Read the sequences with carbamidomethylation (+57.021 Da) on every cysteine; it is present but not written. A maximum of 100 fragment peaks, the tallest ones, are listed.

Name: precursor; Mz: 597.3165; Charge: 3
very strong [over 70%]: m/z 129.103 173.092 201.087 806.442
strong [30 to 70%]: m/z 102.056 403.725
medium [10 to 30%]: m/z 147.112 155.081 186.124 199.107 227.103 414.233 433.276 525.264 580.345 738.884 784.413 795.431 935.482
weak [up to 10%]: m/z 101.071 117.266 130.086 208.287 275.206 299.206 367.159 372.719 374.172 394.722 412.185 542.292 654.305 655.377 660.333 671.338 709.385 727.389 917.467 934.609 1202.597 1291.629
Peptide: AELGKDLQEPEFSAKK (prob. 99%)
PTMs: none
Formula: C79H128N20O27
Calculated monoisotopic mass: 1788.9258 Da
Precursor mass error: +1.1 ppm
Matched intensity: 85%
Bonds covered: 11 of 15
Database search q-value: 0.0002
Peak assignments: 101.071: imm. Q, 102.056: imm. E, 129.103: y_1-H2O, 130.086: y_1-NH3, 147.112: y_1, 173.092: a_2, 186.124: int GK, 199.107: int EP-CO, 201.087: b_2, 227.103: int EP, 275.206: y_2, 299.206: int LGK, 374.172: int PEF, 394.722: y_7-H2O++, 403.725: y_7++, 414.233: int LGKD, 433.276: y_4, 580.345: y_5, 660.333: int PEFSAK, 709.385: y_6, 727.389: b_7, 738.884: y_13++, 795.431: y_14++, 806.442: y_7, 917.467: y_8-H2O, 935.482: y_8, 1291.629: y_11

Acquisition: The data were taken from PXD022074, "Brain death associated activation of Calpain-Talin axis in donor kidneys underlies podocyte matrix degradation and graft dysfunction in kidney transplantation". The biological material was derived from Homo sapiens. Sample details: run type: fraction series; material: kidney cortex biopsy, pooled; fraction: gel slice 17. Peptides were produced with trypsin as the protease. Mass spectrometer: Q Exactive HF.